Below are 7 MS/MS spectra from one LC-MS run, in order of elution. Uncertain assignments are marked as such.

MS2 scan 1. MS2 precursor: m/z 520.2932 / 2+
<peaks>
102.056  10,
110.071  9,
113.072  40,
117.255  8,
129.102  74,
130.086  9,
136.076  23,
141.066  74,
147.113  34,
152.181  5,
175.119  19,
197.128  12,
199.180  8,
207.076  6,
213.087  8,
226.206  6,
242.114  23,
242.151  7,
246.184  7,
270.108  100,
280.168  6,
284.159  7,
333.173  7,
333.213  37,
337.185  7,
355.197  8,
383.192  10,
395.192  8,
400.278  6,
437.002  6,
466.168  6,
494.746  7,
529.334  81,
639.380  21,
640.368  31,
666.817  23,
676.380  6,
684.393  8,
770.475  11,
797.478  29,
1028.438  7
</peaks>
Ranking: {"[Delta:H(2)C(2)]-GGEIQPVSVK": 0.90}
Assigned peaks:
270.108  b3
529.334  y5
129.102  y1-H2O
141.066  b2
113.072  a2
333.213  y3
147.113  y1
640.368  y6-NH3
242.114  a3
639.380  y6-H2O
197.128  internal PV
770.475  y7
102.056  Imm-E
383.192  b4
130.086  y1-NH3
355.197  a4
284.159  internal PVS
246.184  y2
242.151  internal IQ

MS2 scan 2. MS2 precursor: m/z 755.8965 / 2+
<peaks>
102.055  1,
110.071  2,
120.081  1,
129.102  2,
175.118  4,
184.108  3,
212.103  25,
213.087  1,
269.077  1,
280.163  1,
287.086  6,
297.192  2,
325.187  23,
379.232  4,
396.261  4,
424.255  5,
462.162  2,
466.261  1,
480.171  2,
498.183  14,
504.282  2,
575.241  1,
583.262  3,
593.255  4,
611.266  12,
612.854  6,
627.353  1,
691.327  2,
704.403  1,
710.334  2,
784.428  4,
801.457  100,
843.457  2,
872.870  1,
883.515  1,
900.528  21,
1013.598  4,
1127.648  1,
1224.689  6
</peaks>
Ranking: {"[Acetyl]-EDPNLVPSISNKR": 0.85, "anything else": 0.15}
Assigned peaks:
801.457  y7
212.103  internal PN
325.187  internal PNL
900.528  y8
498.183  b4
611.266  b5
612.854  y11 2+
287.086  b2
424.255  internal PNLV
175.118  y1
593.255  b5-H2O
784.428  y7-NH3
1013.598  y9
184.108  internal PN-CO
480.171  b4-H2O
710.334  b6
504.282  y4
269.077  b2-H2O
704.403  y6
1127.648  y10
213.087  internal DP
102.055  Imm-E

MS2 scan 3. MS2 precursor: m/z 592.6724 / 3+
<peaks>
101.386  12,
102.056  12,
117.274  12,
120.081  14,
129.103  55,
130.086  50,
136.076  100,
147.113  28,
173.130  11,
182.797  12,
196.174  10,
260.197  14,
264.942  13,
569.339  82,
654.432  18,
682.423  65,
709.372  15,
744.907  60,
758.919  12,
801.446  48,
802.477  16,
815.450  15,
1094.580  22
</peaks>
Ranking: {"[Acetyl]-RISGLIYEETRGVLK": 0.35, "anything else": 0.65}
Assigned peaks:
136.076  Imm-Y
569.339  b5
682.423  b6
129.103  y1-H2O
130.086  y1-NH3
147.113  y1
1094.580  y9
654.432  a6
802.477  y7
709.372  b12 2+
815.450  b14 2+
260.197  y2
102.056  Imm-E

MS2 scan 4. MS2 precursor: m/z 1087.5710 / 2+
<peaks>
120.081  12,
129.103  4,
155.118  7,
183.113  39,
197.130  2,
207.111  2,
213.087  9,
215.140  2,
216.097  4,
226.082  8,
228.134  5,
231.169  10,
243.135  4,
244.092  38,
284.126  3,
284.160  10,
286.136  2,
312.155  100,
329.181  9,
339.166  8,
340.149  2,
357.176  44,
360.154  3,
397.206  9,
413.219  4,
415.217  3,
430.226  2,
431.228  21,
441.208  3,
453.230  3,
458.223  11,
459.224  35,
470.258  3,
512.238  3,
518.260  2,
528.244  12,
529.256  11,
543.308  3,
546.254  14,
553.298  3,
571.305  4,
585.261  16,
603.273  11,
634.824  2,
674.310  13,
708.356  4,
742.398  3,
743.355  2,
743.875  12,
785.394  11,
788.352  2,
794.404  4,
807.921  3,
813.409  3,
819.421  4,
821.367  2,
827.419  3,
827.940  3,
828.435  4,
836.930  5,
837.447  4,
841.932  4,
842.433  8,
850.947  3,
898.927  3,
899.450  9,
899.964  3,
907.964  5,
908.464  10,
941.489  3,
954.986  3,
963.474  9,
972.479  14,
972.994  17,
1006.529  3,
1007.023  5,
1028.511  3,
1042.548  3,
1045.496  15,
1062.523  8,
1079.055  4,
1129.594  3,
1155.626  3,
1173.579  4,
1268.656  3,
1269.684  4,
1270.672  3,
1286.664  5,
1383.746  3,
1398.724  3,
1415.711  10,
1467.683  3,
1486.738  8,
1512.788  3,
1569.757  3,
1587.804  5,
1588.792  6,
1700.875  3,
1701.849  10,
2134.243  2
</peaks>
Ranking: {"[Delta:H(2)C(2)]-VGEFSGANKEKLEATINELV": 0.90}
Assigned peaks:
312.155  b3
357.176  internal INE
183.113  b2
244.092  internal NE
459.224  b4
431.228  a4
585.261  b6-H2O
1045.496  b10
546.254  b5
972.479  b18 2+
674.310  b7
120.081  Imm-F
528.244  b5-H2O
743.875  b14 2+
785.394  b15-H2O 2+
458.223  internal TINE
603.273  b6
284.160  a3
231.169  y2
1415.711  b13
908.464  b17 2+ isotope
963.474  b18-H2O 2+
329.181  internal TIN
899.450  b17-NH3 2+
339.166  internal INE-H2O
842.433  b16-NH3 2+
226.082  internal NE-H2O
1486.738  b14
155.118  a2
907.964  b17 2+
228.134  internal IN
1587.804  b15
1286.664  b12
841.932  b16-H2O 2+
708.356  b13 2+
1173.579  b11
243.135  internal LE
1079.055  prec-NH3 2+
794.404  b15 2+
216.097  internal SGA
1700.875  b16
1268.656  b12-H2O
850.947  b16 2+
415.217  internal LEAT
742.398  y7-NH3
441.208  b4-H2O
470.258  internal INEL
634.824  b12-H2O 2+
788.352  b8
197.130  internal TI-H2O
215.140  internal TI
518.260  a5

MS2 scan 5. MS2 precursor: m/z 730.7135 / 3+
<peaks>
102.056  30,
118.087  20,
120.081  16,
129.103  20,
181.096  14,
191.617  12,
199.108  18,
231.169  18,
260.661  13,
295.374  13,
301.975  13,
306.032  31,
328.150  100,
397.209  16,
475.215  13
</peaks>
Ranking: {"[Acetyl]-VGEFSGANKEKLEATINELV": 0.40, "anything else": 0.60}
Assigned peaks:
328.150  b3
102.056  Imm-E
118.087  y1
231.169  y2
199.108  b2
120.081  Imm-F
181.096  b2-H2O
475.215  b4

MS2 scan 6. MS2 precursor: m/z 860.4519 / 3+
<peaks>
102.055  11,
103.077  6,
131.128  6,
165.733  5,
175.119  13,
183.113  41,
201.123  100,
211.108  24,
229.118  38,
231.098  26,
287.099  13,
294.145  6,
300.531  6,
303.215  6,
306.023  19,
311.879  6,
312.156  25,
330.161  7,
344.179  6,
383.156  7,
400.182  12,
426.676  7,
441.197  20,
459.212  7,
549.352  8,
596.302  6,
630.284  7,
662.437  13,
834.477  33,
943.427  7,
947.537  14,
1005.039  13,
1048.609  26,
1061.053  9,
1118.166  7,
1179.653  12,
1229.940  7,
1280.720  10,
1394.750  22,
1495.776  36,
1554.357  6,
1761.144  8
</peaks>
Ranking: {"[Acetyl]-SVTELNGDIITNTMTLGDIVFKR": 0.90}
Assigned peaks:
201.123  a2
229.118  b2
1495.776  y13
834.477  y7
1048.609  y9
231.098  internal TE
312.156  b3-H2O
211.108  b2-H2O
1394.750  y12
441.197  b4-H2O
287.099  internal NGD
175.119  y1
662.437  y5
400.182  internal LNGD
1179.653  y10
102.055  a1
1280.720  y11
1061.053  y19 2+
549.352  y4
459.212  b4
330.161  b3
303.215  y2
344.179  internal TEL

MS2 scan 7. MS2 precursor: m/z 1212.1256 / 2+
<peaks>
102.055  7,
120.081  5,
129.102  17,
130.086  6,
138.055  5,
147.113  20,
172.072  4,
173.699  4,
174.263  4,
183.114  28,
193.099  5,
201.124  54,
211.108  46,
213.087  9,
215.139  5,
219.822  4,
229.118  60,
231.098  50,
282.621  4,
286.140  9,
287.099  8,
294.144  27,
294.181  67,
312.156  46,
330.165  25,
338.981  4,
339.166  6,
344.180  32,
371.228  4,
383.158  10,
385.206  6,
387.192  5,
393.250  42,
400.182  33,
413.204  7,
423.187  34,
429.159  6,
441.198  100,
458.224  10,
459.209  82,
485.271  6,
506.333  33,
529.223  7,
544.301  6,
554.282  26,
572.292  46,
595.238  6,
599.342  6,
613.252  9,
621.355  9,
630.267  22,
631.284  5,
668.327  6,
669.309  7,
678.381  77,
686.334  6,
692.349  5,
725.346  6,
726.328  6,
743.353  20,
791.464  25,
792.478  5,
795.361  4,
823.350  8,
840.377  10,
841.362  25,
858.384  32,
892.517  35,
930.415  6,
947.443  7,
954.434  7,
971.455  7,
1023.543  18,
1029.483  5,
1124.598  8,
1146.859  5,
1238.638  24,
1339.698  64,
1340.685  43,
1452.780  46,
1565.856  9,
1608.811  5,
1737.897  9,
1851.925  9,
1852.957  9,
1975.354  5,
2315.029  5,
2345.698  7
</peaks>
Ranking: {"[Acetyl]-SVTELNGDIITNTMTLGDIVFK": 0.85, "anything else": 0.15}
Assigned peaks:
441.198  b4-H2O
459.209  b4
678.381  y6
294.181  y2
1339.698  y12
229.118  b2
201.124  a2
231.098  internal TE
211.108  b2-H2O
1452.780  y13
572.292  b5
312.156  b3-H2O
393.250  y3
892.517  y8
506.333  y4
400.182  internal LNGD
344.180  internal TEL
858.384  b8
554.282  b5-H2O
330.165  b3
791.464  y7
841.362  b8-NH3
1238.638  y11
743.353  b7
147.113  y1
1023.543  y9
129.102  y1-H2O
840.377  b8-H2O
458.224  internal TELN
1565.856  y14
1737.897  y16
621.355  y5
213.087  internal TE-H2O
286.140  internal GDI
1124.598  y10
287.099  internal NGD
954.434  b9-NH3
102.055  a1
971.455  b9
669.309  b6-NH3
130.086  y1-NH3
686.334  b6
544.301  a5
725.346  b7-H2O
385.206  internal GDIV
668.327  b6-H2O
726.328  b7-NH3
215.139  internal IT
120.081  Imm-F
172.072  internal NG

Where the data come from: Sample: Homo sapiens. Conditions of this sample: run type: fraction series; material: kidney cortex biopsy, pooled; fraction: gel slice 23. Digest: trypsin. These spectra were measured on Q Exactive HF.